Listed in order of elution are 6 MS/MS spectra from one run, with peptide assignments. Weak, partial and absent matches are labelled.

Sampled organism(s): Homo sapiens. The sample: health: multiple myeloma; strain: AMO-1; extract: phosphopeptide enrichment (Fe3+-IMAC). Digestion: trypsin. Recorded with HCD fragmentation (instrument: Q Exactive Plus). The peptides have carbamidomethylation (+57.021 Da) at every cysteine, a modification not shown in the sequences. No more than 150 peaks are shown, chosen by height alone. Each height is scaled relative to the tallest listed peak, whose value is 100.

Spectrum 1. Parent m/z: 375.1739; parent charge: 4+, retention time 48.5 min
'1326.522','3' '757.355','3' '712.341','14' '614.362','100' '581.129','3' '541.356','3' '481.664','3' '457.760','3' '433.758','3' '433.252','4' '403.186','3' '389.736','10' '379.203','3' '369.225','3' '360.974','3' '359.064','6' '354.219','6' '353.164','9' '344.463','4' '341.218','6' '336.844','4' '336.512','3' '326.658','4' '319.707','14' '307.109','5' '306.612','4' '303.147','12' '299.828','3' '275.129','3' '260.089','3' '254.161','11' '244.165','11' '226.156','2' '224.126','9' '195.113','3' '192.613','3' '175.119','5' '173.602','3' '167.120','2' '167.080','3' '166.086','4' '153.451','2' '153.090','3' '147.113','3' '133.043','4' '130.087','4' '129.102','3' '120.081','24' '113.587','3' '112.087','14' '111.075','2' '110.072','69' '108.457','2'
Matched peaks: imm(H) 110.072; imm(H) M+1 111.075; imm(R-NH3) 112.087; imm(F) 120.081; y(1) 166.086; b(2) 254.161; y(2) 303.147; y(5) 2+ 353.164; HQH internal 403.186
Best match: RPSS[+79.9663]TALHQHHF
Certainty: 35%
Close rivals: RPSST[+79.9663]ALHQHHF (30%); RPS[+79.9663]STALHQHHF (25%)

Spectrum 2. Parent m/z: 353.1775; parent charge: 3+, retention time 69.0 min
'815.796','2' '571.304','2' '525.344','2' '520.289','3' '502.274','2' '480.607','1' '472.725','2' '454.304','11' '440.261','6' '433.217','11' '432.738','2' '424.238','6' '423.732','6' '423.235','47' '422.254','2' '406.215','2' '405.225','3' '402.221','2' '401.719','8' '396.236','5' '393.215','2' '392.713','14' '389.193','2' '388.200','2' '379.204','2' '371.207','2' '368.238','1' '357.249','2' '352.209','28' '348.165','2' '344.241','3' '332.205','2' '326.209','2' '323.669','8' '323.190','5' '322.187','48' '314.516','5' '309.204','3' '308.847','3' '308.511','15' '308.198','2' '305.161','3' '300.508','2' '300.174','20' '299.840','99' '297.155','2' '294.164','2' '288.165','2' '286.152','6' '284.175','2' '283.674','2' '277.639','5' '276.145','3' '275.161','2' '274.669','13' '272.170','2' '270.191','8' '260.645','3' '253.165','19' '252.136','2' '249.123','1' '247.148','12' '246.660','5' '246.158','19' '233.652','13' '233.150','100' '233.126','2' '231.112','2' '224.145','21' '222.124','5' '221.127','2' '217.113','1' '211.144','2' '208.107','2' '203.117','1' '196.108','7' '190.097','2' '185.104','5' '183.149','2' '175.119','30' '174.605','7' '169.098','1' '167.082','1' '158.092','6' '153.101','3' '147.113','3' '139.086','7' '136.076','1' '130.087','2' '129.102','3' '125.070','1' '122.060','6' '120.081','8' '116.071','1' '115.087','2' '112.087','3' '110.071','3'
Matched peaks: imm(R-NH3) 112.087; imm(F) 120.081; y(1)-NH3 158.092; y(1) 175.119; y(3)-H2O 2+ 203.117; y(4)-NH3 2+ 252.136; b(2)-NH3 253.165; y(4) 2+ 260.645; b(2) 270.191; y(2)-NH3 305.161; y(2) 322.187; y(2) M+1 323.190; y(3)-H2O 405.225; y(3)-NH3 406.215; y(3) 423.235; y(3) M+1 424.238; b(4)-H3PO4 440.261; y(7) 2+ 472.725; y(4)-H2O 502.274; y(4) 520.289
Best match: IRTS[+79.9663]PTFR
Certainty: 75%
Close rivals: IRT[+79.9663]SPTFR (25%)

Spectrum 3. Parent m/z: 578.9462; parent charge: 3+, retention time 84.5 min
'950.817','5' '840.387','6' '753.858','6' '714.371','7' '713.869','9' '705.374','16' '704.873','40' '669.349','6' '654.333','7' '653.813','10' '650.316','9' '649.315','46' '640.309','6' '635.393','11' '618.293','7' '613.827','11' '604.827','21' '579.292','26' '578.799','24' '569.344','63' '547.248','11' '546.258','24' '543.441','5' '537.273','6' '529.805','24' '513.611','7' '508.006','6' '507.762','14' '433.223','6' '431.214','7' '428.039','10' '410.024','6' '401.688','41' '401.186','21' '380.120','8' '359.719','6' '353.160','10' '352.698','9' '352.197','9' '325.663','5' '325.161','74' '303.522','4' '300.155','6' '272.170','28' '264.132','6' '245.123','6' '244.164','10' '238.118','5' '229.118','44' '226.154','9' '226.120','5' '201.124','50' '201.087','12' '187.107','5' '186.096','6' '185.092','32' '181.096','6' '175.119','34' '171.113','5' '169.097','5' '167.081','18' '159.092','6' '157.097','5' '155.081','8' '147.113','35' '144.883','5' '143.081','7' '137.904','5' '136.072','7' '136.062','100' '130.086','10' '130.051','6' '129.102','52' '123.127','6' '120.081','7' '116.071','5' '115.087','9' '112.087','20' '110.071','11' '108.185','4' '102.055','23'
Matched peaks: imm(E) 102.055; imm(R-NH3) 112.087; y(1) 175.119; a(2) 201.124; b(2) 229.118; y(2)-NH3 245.123; b(3) 300.155; y(5) 569.344; y(13)-H3PO4 2+ 604.827; y(12) 2+ 618.293; y(13) 2+ 653.813; y(14)-H3PO4 2+ 669.349; y(15)-H3PO4 2+ 704.873; y(15)-H3PO4 2+ M+1 705.374; y(15) 2+ 753.858
Best match: VEAEAGGSGART[+79.9663]PPLSR
Certainty: 65%
Close rivals: VEAEAGGS[+79.9663]GARTPPLSR (25%)

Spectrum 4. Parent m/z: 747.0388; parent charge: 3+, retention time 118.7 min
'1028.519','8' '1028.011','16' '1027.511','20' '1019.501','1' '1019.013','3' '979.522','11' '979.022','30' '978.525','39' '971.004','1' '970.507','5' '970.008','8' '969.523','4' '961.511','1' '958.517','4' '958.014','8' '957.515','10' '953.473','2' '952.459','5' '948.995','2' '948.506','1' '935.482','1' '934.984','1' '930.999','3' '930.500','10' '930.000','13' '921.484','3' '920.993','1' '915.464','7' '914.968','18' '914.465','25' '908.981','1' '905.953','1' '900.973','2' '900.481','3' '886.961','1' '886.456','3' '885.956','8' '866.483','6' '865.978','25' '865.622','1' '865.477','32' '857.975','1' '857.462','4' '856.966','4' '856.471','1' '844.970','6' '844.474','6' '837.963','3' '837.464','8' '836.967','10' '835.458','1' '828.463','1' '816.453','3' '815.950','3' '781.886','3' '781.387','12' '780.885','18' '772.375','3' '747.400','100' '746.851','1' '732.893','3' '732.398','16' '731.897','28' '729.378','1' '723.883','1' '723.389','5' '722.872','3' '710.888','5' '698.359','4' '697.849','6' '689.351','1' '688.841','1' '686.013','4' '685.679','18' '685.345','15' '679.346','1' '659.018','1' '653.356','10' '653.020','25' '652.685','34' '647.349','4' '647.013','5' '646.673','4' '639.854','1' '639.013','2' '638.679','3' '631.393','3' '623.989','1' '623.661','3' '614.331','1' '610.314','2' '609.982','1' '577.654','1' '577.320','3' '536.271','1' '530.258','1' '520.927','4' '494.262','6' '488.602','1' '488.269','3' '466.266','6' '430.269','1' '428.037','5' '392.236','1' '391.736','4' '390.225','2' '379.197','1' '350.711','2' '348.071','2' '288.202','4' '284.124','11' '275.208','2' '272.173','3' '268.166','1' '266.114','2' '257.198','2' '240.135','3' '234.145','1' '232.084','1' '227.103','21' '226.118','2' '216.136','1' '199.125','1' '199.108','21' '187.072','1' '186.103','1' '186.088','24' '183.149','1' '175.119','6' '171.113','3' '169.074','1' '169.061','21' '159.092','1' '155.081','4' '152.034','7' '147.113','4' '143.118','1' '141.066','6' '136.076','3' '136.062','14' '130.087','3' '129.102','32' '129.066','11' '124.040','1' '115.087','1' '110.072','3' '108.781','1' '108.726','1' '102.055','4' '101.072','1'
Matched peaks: imm(Q) 101.072; imm(E) 102.055; GL-CO internal 143.118; GP internal 155.081; b(2)-NH3 169.061; GL internal 171.113; y(1) 175.119; b(2) 186.088; EG internal 187.072; PE-CO internal 199.108; QP internal 226.118; PE internal 227.103; b(3)-NH3 266.114; GPL internal 268.166; y(2) 272.173; PEG internal 284.124; y(7) 2+ 391.736; y(7) 2+ M+1 392.236; PEGPL internal 494.262; y(12)-H3PO4 2+ 639.854; b(7) 679.346; y(19) 3+ 685.345; y(19) 3+ M+1 685.679; y(19) 3+ M+2 686.013; y(12) 2+ 688.841; y(14)-H3PO4 2+ 731.897; y(14)-H3PO4 2+ M+1 732.398; y(14)-H3PO4 2+ M+2 732.893; b(16)-H3PO4 2+ 772.375; y(14) 2+ 780.885; y(14) 2+ M+1 781.387; y(14) 2+ M+2 781.886; y(16)-H3PO4 2+ 836.967; y(16)-H3PO4 2+ M+1 837.464; y(16)-H3PO4 2+ M+2 837.963; y(17)-H3PO4 2+ 865.477; y(17)-H3PO4 2+ M+1 865.978; y(17)-H3PO4 2+ M+2 866.483; y(16) 2+ 885.956; y(16) 2+ M+1 886.456; y(16) 2+ M+2 886.961; y(17)-NH3 2+ 905.953; y(17) 2+ 914.465; y(17) 2+ M+1 914.968; y(17) 2+ M+2 915.464; y(18)-H3PO4 2+ 930.000; y(18)-H3PO4 2+ M+1 930.500; y(18)-H3PO4 2+ M+2 930.999; y(19)-H3PO4 2+ 978.525; y(19)-H3PO4 2+ M+1 979.022; y(19)-H3PO4 2+ M+2 979.522; y(19) 2+ 1027.511; y(19) 2+ M+1 1028.011; y(19) 2+ M+2 1028.519
Best match: GQPEGPLPSSSPRS[+79.9663]PSGLRPR
Certainty: 50%
Close rivals: GQPEGPLPSS[+79.9663]SPRSPSGLRPR (20%); GQPEGPLPSSS[+79.9663]PRSPSGLRPR (20%)

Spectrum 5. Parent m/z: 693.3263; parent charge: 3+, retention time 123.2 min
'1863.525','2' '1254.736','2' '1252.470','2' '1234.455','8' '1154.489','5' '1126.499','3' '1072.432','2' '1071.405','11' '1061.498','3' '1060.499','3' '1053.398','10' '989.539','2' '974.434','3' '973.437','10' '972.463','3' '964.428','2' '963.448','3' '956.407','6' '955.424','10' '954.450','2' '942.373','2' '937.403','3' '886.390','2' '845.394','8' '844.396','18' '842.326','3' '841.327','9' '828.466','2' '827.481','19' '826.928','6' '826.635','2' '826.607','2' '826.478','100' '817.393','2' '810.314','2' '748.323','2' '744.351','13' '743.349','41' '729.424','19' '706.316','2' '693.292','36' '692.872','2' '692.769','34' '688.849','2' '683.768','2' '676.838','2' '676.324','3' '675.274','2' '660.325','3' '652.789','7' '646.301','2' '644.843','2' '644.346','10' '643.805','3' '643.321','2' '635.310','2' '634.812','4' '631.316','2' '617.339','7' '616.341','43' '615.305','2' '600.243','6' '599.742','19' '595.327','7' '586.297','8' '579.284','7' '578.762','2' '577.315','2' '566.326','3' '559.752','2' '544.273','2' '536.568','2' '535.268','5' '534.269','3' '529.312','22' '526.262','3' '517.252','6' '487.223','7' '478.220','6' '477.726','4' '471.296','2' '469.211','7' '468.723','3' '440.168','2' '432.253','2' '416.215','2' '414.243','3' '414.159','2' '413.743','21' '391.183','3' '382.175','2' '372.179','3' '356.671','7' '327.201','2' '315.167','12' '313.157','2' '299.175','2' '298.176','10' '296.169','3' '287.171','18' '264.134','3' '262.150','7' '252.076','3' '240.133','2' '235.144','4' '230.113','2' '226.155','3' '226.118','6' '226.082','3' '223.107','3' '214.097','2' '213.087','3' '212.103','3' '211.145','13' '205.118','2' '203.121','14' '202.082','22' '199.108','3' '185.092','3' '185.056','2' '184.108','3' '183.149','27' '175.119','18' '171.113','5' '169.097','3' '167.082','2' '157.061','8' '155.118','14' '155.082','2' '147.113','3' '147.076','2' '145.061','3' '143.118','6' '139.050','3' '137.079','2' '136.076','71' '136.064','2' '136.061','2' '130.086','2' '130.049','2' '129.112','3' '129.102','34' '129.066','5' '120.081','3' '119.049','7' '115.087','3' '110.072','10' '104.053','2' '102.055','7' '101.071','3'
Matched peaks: imm(R) 129.112; imm(Y) 136.076; imm(Y) M+1 137.079; y(1) 175.119; y(2) 262.150; PIS internal 298.176; y(8) 2+ 413.743; y(4)-H2O 414.243; y(4) 432.253; b(5)-H3PO4 487.223; y(5) 529.312; b(6)-H3PO4 586.297; y(6) 616.341; y(6) M+1 617.339; b(7)-H3PO4 643.321; b(13) 2+ 675.274; y(14)-H2O 2+ 688.849; y(7) 729.424; b(8)-H2O 810.314; y(8) 826.478; y(9) 989.539; b(11)-H2O 1071.405
Best match: S[+79.9663]RSSSVGSSSSYPISPAVSR
Certainty: 30%
Close rivals: SRSSS[+79.9663]VGSSSSYPISPAVSR (20%); SRSS[+79.9663]SVGSSSSYPISPAVSR (15%); SRS[+79.9663]SSVGSSSSYPISPAVSR (10%)

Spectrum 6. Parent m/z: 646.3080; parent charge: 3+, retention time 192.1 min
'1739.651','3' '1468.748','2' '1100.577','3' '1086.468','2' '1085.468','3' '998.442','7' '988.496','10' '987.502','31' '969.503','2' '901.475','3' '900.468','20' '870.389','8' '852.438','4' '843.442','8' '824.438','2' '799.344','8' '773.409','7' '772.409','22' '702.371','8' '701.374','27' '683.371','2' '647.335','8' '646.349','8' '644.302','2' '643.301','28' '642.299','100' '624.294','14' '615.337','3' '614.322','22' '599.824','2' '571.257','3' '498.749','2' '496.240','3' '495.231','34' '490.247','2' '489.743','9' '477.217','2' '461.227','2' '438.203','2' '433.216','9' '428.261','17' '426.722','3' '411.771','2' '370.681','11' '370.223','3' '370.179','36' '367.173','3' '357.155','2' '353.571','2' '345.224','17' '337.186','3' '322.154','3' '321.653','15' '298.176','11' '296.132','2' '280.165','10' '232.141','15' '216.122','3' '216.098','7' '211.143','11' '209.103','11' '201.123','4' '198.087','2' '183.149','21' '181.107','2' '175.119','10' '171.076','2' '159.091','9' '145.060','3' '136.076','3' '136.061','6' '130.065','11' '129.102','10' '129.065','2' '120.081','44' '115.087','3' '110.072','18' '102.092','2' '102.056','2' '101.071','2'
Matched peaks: AG-CO internal 101.071; imm(H) 110.072; imm(F) 120.081; AG internal 129.065; SG internal 145.060; imm(W) 159.091; y(1) 175.119; a(2) 181.107; PL-CO internal 183.149; SGA-H2O internal 198.087; LS internal 201.123; b(2) 209.103; PL internal 211.143; SGA internal 216.098; y(2) 232.141; PLS-H2O internal 280.165; b(3) 296.132; PLS internal 298.176; b(7) 2+ 321.653; b(7) 2+ M+1 322.154; y(3) 345.224; b(4) 367.173; b(8) 2+ 370.179; b(8) 2+ M+1 370.681; b(9) 2+ 426.722; y(4)-H3PO4 428.261; b(10)-H2O 2+ 461.227; b(6)-H2O 477.217; b(11)-H2O 2+ 489.743; b(11)-H2O 2+ M+1 490.247; b(6) 495.231; b(6) M+1 496.240; b(11) 2+ 498.749; b(7)-H2O 624.294; b(7) 642.299; b(7) M+1 643.301; b(7) M+2 644.302; y(6)-H3PO4 701.374; y(6)-H3PO4 M+1 702.371; y(7)-H3PO4 772.409; y(7)-H3PO4 M+1 773.409; y(6) 799.344; a(9) 824.438; y(8)-H3PO4 843.442; b(9) 852.438; y(7) 870.389; y(9)-H3PO4 900.468; y(9)-H3PO4 M+1 901.475; y(10)-H3PO4 987.502; y(10)-H3PO4 M+1 988.496; y(9) 998.442; y(10) 1085.468; y(10) M+1 1086.468; y(11)-H3PO4 1100.577
Best match: HASAAGFPLSGAASWT[+79.9663]LGR
Certainty: 85%
Close rivals: HASAAGFPLSGAAS[+79.9663]WTLGR (10%)